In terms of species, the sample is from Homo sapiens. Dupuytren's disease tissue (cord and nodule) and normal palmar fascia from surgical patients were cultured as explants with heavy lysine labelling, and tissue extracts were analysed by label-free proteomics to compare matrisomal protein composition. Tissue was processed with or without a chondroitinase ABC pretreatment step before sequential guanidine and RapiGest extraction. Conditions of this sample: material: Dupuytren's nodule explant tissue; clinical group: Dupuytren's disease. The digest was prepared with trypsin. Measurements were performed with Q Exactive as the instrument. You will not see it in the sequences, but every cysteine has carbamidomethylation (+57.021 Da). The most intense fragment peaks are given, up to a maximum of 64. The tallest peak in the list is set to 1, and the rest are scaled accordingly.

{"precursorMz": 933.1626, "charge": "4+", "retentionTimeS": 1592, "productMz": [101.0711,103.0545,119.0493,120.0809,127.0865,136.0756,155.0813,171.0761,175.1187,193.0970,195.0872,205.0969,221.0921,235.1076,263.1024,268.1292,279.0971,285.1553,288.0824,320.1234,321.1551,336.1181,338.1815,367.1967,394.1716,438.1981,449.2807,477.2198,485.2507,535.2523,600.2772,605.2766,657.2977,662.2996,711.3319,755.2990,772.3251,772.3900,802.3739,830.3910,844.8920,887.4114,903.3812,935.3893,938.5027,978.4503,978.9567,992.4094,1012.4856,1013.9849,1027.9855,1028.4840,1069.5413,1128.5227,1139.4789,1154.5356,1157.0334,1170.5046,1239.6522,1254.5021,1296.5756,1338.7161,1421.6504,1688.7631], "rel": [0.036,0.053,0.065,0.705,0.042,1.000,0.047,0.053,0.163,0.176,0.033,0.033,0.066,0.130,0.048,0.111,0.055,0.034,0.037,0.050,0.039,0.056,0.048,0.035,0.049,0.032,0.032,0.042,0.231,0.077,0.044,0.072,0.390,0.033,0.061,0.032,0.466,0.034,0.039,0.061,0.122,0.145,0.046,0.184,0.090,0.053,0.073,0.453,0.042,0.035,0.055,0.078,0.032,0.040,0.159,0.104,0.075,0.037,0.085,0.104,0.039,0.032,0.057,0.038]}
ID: GPQGHQGPAGPP(ox)GPP(ox)GPP(ox)GPP(ox)GVSGGGYDFGYDGDFYR
Reliability: medium
Observed mass: 3728.621 Da
Ions assigned: 101.07 = imm. Q | 120.08 = imm. F | 127.09 = a2 | 136.08 = imm. Y | 155.08 = b2 | 171.08 = internal P(ox)G | 175.12 = y1 | 193.10 = internal GY-CO | 195.09 = internal GH | 205.10 = internal FG | 221.09 = internal GY | 235.11 = internal DF-CO | 263.10 = internal DF | 268.13 = internal GPP(ox) | 279.10 = internal YD | 288.08 = internal DGD | 320.12 = internal DFG | 321.16 = y2-NH3 | 336.12 = internal GYD | 338.18 = y2 | 367.20 = internal PP(ox)GV | 438.20 = internal P(ox)GPP(ox)G | 477.22 = b5 | 485.25 = y3 | 535.25 = internal PP(ox)GPP(ox)G | 600.28 = y4 | 605.28 = b6 | 657.30 = y5 | 662.30 = b7 | 711.33 = b16^2+ | 755.30 = y6-NH3 | 772.33 = y6 | 830.39 = b9 | 844.89 = b19^2+ | 887.41 = b10 | 935.39 = y7 | 978.45 = b22^2+ | 978.96 = b22^2+ isotope | 992.41 = y8 | 1027.99 = b23^2+ | 1028.48 = b23^2+ isotope | 1128.52 = b26^2+ | 1139.48 = y9 | 1154.54 = b13 | 1157.03 = b27^2+ | 1254.50 = y10 | 1421.65 = b16 | 1688.76 = b19